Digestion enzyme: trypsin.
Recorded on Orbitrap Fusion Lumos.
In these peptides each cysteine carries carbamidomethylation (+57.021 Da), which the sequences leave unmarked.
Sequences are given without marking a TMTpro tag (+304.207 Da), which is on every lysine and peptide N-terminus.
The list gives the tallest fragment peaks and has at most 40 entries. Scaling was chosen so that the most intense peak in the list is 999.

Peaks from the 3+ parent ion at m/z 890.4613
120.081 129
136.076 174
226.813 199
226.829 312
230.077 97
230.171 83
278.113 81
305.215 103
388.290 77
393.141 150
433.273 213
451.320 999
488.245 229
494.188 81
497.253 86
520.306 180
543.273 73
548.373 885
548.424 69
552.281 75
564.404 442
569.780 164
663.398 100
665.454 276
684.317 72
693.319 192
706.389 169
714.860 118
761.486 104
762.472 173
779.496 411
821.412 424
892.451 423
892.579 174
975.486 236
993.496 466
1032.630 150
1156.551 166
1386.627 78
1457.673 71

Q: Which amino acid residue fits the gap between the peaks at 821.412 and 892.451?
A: Between the peaks lies a gap of 71.039, matching alanine (A), for which the residue mass is 71.037.

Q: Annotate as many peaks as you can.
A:
m/z 120.081: imm(F)
m/z 136.076: imm(Y)
m/z 230.077: internal ND
m/z 278.113: internal YN
m/z 305.215: whole tag
m/z 393.141: internal YND
m/z 433.273: b1
m/z 451.320: y1
m/z 494.188: internal TYND
m/z 520.306: b2
m/z 564.404: y2
m/z 665.454: y3
m/z 706.389: b3
m/z 761.486: y4-H2O
m/z 762.472: y4-NH3
m/z 779.496: y4
m/z 821.412: b4
m/z 892.451: b5
m/z 892.579: y5
m/z 975.486: b6-H2O
m/z 993.496: b6
m/z 1156.551: b7

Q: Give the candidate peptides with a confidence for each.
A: QSWDATYNDASSFLNTLK
ID confidence: confident, 99%
Other possibilities: -

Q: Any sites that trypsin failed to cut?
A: No missed sites.

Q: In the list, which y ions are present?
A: y1, y2, y3, y4 and y5.

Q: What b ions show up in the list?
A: b1, b2, b3, b4, b5, b6 and b7.

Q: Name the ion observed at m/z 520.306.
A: For m/z 520.306, the assignment is b2: the first 2 residues (QS), charge 1+.